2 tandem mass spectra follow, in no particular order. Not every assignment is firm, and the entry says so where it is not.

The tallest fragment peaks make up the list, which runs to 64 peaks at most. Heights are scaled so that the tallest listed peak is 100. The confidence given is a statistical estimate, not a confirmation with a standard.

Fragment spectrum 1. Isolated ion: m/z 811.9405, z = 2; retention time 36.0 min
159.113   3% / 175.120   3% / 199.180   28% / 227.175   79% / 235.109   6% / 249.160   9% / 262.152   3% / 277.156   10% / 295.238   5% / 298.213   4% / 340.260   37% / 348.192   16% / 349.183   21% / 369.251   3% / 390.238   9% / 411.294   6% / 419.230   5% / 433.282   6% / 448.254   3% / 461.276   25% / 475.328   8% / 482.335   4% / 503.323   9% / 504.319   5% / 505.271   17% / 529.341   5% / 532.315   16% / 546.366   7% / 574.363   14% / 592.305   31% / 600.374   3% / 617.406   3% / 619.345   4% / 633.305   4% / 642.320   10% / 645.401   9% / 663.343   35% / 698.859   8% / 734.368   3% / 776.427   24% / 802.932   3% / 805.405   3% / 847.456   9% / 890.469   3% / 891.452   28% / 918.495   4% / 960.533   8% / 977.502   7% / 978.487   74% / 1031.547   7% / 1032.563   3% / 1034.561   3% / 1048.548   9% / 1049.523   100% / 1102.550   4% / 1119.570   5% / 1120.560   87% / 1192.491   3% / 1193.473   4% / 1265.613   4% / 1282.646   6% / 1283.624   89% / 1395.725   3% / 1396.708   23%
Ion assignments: 175.12 (y_1), 262.15 (y_2), 349.18 (y_3), 448.25 (y_4), 505.27 (y_5), 592.31 (y_6), 663.34 (y_7), 776.43 (y_8), 891.45 (y_9), 978.49 (y_10), 1049.52 (y_11), 1120.56 (y_12), 1283.62 (y_13), 642.32 (y_13^2), 1396.71 (y_14), 698.86 (y_14^2), 227.18 (b_2), 340.26 (b_3), 503.32 (b_4), 574.36 (b_5), 645.40 (b_6), 847.46 (b_8), 960.53 (b_9), 1102.55 (y_12-H2O), 1265.61 (y_13-H2O), 633.31 (y_13-H2O^2), 199.18 (a_2), 475.33 (a_4), 546.37 (a_5), 617.41 (a_6), 802.93 (precursor-H2O^2), 235.11 (int YA), 249.16 (int IY-CO), 277.16 (int IY), 348.19 (int IYA), 390.24 (int LIY), 419.23 (int IYAA), 461.28 (int LIYA)
Hits:
#1 LLIYAASDLASGVSSR 75%
Neutral mass: 1621.866 Da

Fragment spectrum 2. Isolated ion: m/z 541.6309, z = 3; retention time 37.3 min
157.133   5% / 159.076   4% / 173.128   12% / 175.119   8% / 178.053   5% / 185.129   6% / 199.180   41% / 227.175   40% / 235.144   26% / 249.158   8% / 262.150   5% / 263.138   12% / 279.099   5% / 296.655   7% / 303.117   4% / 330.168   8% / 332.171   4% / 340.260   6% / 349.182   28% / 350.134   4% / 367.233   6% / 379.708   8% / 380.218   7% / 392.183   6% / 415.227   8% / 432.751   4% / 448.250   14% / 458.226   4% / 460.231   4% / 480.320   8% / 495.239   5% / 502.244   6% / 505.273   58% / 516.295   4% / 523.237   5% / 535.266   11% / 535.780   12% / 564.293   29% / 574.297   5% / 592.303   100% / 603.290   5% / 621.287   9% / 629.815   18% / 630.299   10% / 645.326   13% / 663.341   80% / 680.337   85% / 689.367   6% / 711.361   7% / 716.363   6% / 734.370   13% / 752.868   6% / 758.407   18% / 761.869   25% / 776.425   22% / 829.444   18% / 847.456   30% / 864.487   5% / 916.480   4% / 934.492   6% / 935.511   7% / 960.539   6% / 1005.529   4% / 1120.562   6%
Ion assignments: 175.12 (y_1), 262.15 (y_2), 349.18 (y_3), 448.25 (y_4), 505.27 (y_5), 592.30 (y_6), 296.66 (y_6^2), 663.34 (y_7), 332.17 (y_7^2), 776.43 (y_8), 1120.56 (y_12), 227.18 (b_2), 340.26 (b_3), 847.46 (b_8), 960.54 (b_9), 574.30 (y_6-H2O), 645.33 (y_7-H2O), 758.41 (y_8-H2O), 379.71 (y_8-H2O^2), 829.44 (b_8-H2O), 199.18 (a_2), 157.13 (int LA-CO), 159.08 (int AS), 185.13 (int LA)
Hits:
#1 LLIYAASDLASGVSSR 75%
Neutral mass: 1621.871 Da

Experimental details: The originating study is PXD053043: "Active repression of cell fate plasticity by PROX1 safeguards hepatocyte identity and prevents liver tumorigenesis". The sample originates from Mus musculus. The study asks whether lineage-specific repressors such as PROX1 actively suppress alternative cell fates to safeguard hepatocyte identity and prevent liver cancer. For the proteomics part, PROX1 was immunoprecipitated from nuclear lysates of mouse liver and hippocampus, with control IgG pull-downs, to identify PROX1 interaction partners. Sample details: strain: C57BL/6N; extract: nuclear lysate immunoprecipitation. Protein cleavage by trypsin. Note that the data were acquired on Orbitrap Exploris 480 with HCD fragmentation.